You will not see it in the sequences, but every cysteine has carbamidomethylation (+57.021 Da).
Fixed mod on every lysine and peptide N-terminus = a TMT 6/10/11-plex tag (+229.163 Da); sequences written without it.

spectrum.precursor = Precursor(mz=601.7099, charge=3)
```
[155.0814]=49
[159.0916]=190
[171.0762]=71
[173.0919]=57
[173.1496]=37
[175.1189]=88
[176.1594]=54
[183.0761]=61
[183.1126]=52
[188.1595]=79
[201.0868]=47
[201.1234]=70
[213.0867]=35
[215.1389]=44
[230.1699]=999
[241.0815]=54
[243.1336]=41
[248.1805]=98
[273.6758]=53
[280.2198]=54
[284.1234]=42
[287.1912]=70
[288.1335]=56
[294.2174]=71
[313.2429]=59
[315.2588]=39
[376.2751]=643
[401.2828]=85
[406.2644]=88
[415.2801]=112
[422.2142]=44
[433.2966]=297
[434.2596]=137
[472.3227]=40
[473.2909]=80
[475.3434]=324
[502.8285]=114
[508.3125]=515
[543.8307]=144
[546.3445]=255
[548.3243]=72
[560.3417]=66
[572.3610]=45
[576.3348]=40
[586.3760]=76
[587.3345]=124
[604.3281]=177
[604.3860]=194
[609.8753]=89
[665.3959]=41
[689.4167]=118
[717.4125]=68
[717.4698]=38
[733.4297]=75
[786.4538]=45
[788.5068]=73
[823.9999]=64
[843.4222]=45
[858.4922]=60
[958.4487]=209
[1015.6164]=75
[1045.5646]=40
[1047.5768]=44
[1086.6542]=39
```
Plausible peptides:
* KLEADALEVK [99%]
Chemical formula: C73[13C]12H146N15[15N]3O23
Matched intensity: 45%
Bonds covered: 7 of 9
Protein: Early endosome antigen 1 (Eea1, Q8BL66)
Neutral mass: 1802.108 Da
Order not shown by the fragments: L2-E3, A4-D5
Fragment ions:
```
[155.0814]=49 none
[159.0916]=190 none
[171.0762]=71 none
[173.0919]=57 none
[173.1496]=37 none
[175.1189]=88 none
[176.1594]=54 none
[183.0761]=61 none
[183.1126]=52 none
[188.1595]=79 none
[201.0868]=47 none
[201.1234]=70 none
[213.0867]=35 none
[215.1389]=44 none
[230.1699]=999 cleaved tag
[241.0815]=54 none
[243.1336]=41 none
[248.1805]=98 none
[273.6758]=53 none
[280.2198]=54 none
[284.1234]=42 none
[287.1912]=70 none
[288.1335]=56 none
[294.2174]=71 b1(2+)
[313.2429]=59 none
[315.2588]=39 none
[376.2751]=643 y1
[401.2828]=85 none
[406.2644]=88 none
[415.2801]=112 b3(2+)
[422.2142]=44 none
[433.2966]=297 none
[434.2596]=137 none
[472.3227]=40 none
[473.2909]=80 none
[475.3434]=324 y2
[502.8285]=114 none
[508.3125]=515 b5(2+)
[543.8307]=144 b6(2+)
[546.3445]=255 none
[548.3243]=72 none
[560.3417]=66 none
[572.3610]=45 none
[576.3348]=40 none
[586.3760]=76 y3-H2O
[587.3345]=124 none
[604.3281]=177 none
[604.3860]=194 y3
[609.8753]=89 none
[665.3959]=41 none
[689.4167]=118 none
[717.4125]=68 none
[717.4698]=38 y4
[733.4297]=75 none
[786.4538]=45 none
[788.5068]=73 y5
[823.9999]=64 none
[843.4222]=45 none
[858.4922]=60 none
[958.4487]=209 none
[1015.6164]=75 b5
[1045.5646]=40 none
[1047.5768]=44 none
[1086.6542]=39 b6
```

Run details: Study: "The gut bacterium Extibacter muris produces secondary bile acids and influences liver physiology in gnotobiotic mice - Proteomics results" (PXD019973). The sample is from Mus musculus. Recorded for this sample: material: liver. Peptides were produced with trypsin as the protease. MS used: Q Exactive HF.